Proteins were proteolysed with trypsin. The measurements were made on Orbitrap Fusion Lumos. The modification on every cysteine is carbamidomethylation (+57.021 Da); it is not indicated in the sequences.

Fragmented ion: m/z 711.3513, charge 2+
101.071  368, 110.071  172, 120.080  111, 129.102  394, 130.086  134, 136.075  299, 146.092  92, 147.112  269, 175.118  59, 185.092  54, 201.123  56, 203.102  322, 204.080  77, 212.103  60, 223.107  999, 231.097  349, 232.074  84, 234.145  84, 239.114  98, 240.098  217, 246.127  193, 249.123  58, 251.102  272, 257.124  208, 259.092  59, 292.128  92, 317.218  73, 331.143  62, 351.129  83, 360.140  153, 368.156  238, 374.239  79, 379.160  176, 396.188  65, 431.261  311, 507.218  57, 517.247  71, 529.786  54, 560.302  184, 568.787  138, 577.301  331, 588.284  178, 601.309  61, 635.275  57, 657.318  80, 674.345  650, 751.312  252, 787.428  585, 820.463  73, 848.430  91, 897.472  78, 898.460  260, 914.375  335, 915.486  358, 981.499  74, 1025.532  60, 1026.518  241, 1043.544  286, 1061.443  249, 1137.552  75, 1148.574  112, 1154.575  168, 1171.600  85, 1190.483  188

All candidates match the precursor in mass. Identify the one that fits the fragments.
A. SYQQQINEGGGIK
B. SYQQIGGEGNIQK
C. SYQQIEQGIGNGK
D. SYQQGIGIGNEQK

A; SYQQQINEGGGIK.

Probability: 99%
Peak annotations: Imm-Q (101.07); y(1)-H2O (129.10); y(1)-NH3 (130.09); Imm-Y (136.08); y(1) (147.11); a(2) (223.11); b(2) (251.10); int. QQ (257.12); int. YQ (292.13); y(3) (317.22); y(4) (374.24); b(3) (379.16); y(5) (431.26); b(4) (507.22); y(6) (560.30); y(11)-H2O++ (577.30); b(5) (635.28); y(7)-NH3 (657.32); y(7) (674.35); y(8) (787.43); y(9)-H2O (897.47); y(9)-NH3 (898.46); y(9) (915.49); y(10)-H2O (1025.53); y(10)-NH3 (1026.52); y(10) (1043.54); y(11)-NH3 (1154.58); y(11) (1171.60)